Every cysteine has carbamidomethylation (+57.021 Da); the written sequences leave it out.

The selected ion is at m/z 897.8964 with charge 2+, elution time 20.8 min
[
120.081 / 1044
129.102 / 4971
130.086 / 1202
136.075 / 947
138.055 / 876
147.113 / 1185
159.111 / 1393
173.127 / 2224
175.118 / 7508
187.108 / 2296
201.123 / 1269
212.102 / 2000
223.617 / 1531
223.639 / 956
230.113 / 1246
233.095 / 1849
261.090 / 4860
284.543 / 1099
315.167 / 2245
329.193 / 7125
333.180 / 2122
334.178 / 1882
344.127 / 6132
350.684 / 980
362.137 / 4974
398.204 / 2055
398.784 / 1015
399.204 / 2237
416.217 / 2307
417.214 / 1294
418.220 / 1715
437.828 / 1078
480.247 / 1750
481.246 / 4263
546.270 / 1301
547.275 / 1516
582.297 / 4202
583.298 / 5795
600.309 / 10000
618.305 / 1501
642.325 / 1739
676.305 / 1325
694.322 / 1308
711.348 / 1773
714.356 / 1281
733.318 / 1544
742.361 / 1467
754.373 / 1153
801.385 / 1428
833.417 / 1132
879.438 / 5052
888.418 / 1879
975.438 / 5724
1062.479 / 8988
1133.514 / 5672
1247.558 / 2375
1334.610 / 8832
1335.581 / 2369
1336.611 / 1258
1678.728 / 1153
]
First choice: METVSNASSSSNPSSPGR (99%)
Modifications: none; Molecular formula: C69H115N23O31S; Mass error: -3.8 ppm; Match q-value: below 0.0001; Source protein: Sister chromatid cohesion protein PDS5 homolog B (Pds5b, Q4VA53); Taxon: Mus musculus; Precursor neutral mass: 1793.778 Da
Fragment ions: 159.11 [internal VS-CO], 173.13 [internal TV-CO], 175.12 [y1], 187.11 [internal VS], 201.12 [internal TV], 212.10 [internal NP], 233.10 [a2], 261.09 [b2], 329.19 [y3], 344.13 [b3-H2O], 362.14 [b3], 582.30 [y6-H2O], 600.31 [y6], 714.36 [y7], 733.32 [b7], 801.39 [y8], 888.42 [y9], 1062.48 [y11], 1133.51 [y12], 1247.56 [y13]

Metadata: The sample was obtained from Mus musculus. The protease used was trypsin. MS instrument: Q Exactive HF | fragmentation: HCD.